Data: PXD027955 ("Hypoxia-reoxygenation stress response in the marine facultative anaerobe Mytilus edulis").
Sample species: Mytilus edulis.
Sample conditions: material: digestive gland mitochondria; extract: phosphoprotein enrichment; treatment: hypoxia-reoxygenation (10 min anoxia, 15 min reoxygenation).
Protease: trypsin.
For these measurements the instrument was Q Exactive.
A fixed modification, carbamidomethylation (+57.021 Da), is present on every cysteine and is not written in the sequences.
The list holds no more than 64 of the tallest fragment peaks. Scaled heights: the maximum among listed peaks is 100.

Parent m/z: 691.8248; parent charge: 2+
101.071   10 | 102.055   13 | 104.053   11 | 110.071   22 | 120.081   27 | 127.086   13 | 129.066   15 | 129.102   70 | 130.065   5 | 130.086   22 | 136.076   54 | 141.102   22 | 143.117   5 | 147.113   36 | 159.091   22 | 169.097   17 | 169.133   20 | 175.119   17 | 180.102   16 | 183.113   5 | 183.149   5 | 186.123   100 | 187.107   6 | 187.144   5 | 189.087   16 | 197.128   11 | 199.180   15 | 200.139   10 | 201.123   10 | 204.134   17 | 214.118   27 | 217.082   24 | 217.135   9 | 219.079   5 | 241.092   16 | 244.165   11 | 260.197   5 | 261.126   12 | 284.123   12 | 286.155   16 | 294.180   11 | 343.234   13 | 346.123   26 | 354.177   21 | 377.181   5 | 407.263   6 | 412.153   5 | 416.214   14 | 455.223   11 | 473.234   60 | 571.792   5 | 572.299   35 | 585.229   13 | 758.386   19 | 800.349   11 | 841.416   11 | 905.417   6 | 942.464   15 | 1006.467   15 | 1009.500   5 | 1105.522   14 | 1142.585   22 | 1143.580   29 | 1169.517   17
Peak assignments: 147.113 y1 +K; 204.134 y2 +G; 416.214 y4 +PD; 473.234 y5 +G; 572.299 y6 +V; 758.386 y7 +W; 905.417 y8 +M(+15.99); 1006.467 y9 +T; 1169.517 y10 +Y; 214.118 b2 +NV; 377.181 b3 +Y; 129.102 y1-H2O; 130.086 y1-NH3; 187.107 y2-NH3; 455.223 y5-H2O; 841.416 y8-CH4SO; 942.464 y9-CH4SO; 1105.522 y10-CH4SO; 186.123 a2; 286.155 WV internal; 412.153 YTM(+15.99) internal; 104.053 M immonium; 136.076 Y immonium; 159.091 W immonium
Top candidate: NVYTM(+15.99)WVGPDGK (confidence 99%)
Modified residues: oxidation on M5; Elemental formula: C62H91N15O19S; Precursor error: +1.0 ppm; Cleavages seen: 9 of 11; Protein match: Cathepsin L1,Cysteine proteinase 3 (MEDL_65547, A0A8S3VG42); Observed mass: 1381.635 Da; Residues whose order the peaks leave open: N1-V2, P9-D10